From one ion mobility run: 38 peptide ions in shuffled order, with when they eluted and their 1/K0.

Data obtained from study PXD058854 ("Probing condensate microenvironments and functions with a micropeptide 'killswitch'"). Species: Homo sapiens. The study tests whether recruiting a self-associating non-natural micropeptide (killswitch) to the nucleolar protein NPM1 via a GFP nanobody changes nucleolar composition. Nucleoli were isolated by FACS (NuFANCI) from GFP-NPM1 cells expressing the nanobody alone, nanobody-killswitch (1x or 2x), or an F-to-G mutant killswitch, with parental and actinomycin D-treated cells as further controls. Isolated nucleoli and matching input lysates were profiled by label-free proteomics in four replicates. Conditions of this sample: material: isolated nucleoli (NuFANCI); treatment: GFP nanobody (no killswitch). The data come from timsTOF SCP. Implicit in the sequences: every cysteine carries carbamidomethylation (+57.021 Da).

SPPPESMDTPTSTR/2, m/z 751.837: 17.4 min, 1/K0 0.992
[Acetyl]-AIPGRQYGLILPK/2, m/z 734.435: 43.5 min, 1/K0 1.044
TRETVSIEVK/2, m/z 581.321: 19.3 min, 1/K0 0.906
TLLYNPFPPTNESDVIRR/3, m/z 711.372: 42.5 min, 1/K0 0.907
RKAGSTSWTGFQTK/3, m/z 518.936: 18.5 min, 1/K0 0.783
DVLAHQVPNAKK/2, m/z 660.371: 14.8 min, 1/K0 0.950
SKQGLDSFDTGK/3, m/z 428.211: 17.6 min, 1/K0 0.755
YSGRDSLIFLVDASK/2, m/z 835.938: 43.3 min, 1/K0 1.085
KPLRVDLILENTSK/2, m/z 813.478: 33.9 min, 1/K0 1.041
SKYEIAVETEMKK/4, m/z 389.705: 22.5 min, 1/K0 0.697
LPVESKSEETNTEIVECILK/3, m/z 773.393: 42.5 min, 1/K0 0.915
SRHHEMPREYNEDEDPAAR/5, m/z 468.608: 12.5 min, 1/K0 0.790
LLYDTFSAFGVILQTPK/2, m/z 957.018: 61.6 min, 1/K0 1.200
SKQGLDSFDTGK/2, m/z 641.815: 17.6 min, 1/K0 0.939
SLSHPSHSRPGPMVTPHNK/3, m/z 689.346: 11.8 min, 1/K0 0.877
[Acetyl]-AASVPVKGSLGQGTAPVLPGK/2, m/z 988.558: 38.1 min, 1/K0 1.171
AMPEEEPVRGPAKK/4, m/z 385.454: 13.8 min, 1/K0 0.707
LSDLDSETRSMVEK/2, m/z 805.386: 25.6 min, 1/K0 1.039
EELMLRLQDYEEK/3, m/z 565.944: 37.8 min, 1/K0 0.820
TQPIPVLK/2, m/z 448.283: 29.3 min, 1/K0 0.861
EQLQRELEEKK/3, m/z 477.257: 14.8 min, 1/K0 0.716
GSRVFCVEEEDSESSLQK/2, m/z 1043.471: 25.8 min, 1/K0 1.159
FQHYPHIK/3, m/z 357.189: 14.9 min, 1/K0 0.681
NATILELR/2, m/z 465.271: 32.8 min, 1/K0 0.808
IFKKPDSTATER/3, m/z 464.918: 12.1 min, 1/K0 0.785
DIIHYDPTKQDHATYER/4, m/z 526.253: 23.4 min, 1/K0 0.821
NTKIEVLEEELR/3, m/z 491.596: 35.2 min, 1/K0 0.759
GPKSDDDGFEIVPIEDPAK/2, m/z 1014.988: 39.6 min, 1/K0 1.144
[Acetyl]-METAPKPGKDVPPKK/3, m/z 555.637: 15.4 min, 1/K0 0.799
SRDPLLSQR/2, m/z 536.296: 16.3 min, 1/K0 0.857
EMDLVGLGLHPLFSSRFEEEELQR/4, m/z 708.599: 52.8 min, 1/K0 0.982
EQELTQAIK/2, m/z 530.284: 20.9 min, 1/K0 0.863
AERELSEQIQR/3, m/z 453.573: 15.6 min, 1/K0 0.707
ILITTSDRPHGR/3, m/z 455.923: 16.3 min, 1/K0 0.776
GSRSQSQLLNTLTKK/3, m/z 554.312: 23.9 min, 1/K0 0.838
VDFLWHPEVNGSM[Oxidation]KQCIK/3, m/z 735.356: 41.7 min, 1/K0 0.974
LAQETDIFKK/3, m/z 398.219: 23.6 min, 1/K0 0.676
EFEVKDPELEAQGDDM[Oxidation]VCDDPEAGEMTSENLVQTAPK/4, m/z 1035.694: 40.1 min, 1/K0 1.125